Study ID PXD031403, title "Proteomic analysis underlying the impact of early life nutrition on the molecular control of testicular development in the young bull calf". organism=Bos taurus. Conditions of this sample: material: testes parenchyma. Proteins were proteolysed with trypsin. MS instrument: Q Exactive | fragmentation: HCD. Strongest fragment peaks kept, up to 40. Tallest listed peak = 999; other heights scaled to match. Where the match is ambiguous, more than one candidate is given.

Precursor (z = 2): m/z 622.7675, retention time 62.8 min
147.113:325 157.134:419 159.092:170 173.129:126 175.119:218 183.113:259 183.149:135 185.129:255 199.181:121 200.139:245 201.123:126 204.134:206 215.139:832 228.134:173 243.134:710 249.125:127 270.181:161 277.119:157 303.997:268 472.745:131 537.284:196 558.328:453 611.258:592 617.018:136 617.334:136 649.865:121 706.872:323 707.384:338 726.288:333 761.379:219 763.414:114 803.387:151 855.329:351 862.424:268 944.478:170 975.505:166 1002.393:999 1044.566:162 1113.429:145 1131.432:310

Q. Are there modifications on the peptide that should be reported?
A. Yes, it has carbamidomethylation on C9.

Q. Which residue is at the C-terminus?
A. That is cysteine (C).

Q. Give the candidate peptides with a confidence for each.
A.
1. IEFEDFREC[+57.0215]: secure, 99%

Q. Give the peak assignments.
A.
a2: 215.139
b2: 243.134
y4: 611.258
y5: 726.288
y6: 855.329
y7: 1002.393
y8-H2O: 1113.429
y8: 1131.432

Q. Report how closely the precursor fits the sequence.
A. m/z (calc) = 622.7662; error = +2.0 ppm.

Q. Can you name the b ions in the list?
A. b2.